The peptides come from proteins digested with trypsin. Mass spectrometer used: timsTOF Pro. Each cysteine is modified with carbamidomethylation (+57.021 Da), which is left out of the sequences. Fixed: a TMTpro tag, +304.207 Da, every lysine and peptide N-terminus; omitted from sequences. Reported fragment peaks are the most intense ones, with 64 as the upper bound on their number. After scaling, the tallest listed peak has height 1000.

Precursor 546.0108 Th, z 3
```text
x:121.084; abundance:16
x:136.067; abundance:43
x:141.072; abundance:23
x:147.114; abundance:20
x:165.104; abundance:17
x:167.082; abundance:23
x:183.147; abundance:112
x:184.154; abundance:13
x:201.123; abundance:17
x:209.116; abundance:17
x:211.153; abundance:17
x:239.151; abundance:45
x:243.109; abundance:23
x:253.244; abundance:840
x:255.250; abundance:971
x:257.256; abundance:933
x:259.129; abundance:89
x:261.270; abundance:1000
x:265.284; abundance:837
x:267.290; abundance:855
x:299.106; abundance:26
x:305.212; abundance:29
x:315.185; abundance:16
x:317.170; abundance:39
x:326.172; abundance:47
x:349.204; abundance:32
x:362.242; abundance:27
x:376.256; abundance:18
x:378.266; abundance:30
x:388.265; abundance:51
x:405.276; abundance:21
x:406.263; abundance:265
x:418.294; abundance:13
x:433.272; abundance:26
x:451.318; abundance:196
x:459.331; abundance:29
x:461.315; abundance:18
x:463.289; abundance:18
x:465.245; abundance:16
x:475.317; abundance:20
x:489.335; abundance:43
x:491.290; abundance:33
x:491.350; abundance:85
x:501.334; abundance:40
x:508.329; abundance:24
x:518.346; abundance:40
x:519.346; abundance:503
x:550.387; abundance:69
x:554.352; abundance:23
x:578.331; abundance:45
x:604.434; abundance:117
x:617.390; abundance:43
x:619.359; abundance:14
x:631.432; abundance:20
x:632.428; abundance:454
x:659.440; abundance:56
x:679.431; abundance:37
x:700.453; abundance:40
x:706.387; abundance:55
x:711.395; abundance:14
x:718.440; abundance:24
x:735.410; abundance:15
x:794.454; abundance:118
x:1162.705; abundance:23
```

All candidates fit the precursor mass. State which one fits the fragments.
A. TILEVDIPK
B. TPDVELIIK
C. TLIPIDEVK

Which one? C, TLIPIDEVK.

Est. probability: 99%
Interpreted peaks:
- 305.212: intact tag
- 326.172: internal PID
- 378.266: a1
- 406.263: b1
- 451.318: y1
- 491.350: a2
- 501.334: b2-H2O
- 519.346: b2
- 550.387: y2
- 604.434: a3
- 632.428: b3
- 679.431: y3
- 794.454: y4